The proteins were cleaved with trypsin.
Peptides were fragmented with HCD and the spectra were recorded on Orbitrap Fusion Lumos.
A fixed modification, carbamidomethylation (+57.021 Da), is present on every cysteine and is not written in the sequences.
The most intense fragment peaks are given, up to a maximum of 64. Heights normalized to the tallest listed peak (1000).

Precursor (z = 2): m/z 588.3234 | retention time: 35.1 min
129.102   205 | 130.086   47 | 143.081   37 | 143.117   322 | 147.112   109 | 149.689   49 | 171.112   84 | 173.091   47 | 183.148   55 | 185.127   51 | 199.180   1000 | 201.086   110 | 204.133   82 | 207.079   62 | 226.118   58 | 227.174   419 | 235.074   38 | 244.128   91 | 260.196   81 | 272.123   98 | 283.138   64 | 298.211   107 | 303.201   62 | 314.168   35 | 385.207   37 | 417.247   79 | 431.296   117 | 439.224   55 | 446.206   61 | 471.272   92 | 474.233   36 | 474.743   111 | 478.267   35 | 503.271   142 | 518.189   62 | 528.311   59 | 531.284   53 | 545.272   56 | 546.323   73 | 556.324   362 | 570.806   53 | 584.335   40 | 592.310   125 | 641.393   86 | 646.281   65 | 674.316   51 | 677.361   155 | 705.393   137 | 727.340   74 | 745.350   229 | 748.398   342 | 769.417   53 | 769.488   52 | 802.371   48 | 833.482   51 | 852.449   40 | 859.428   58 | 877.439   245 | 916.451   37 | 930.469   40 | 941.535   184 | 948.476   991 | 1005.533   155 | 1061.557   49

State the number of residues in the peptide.
Peptide length = 11 residues.

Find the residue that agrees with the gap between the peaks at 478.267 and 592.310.
The step is 114.043; asparagine (N) has residue mass 114.043 and matches it.

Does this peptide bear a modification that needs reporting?
Yes, report oxidation on M9.

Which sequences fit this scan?
1) GIGDKINAM[Oxidation]LK: 99%

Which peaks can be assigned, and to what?
precursor-CH4SO++ = 556.32, a2 = 143.12, y1-H2O = 129.10, y9-CH4SO = 941.54, y9 = 1005.53, y9++ = 503.27, y6 = 705.39, y5 = 592.31, y1 = 147.11, y9-CH4SO++ = 471.27, y6-CH4SO = 641.39, b2 = 171.11, y2 = 260.20, y7++ = 417.25, y5-CH4SO = 528.31, b8 = 769.42, y7-CH4SO = 769.49, y7 = 833.48, y1-NH3 = 130.09, b6 = 584.34, b9-CH4SO = 852.45, b8++ = 385.21, b9 = 916.45, y4 = 478.27
Likely also present: LIAEAMDKVGK, 2+, precursor 587.83. Ions: y2 = 204.13, b2 = 227.17, b3 = 298.21, y3 = 303.20, y4 = 431.30, y5 = 546.32, y6 = 677.36, y7 = 748.40, y8 = 877.44, y9 = 948.48, y10 = 1061.56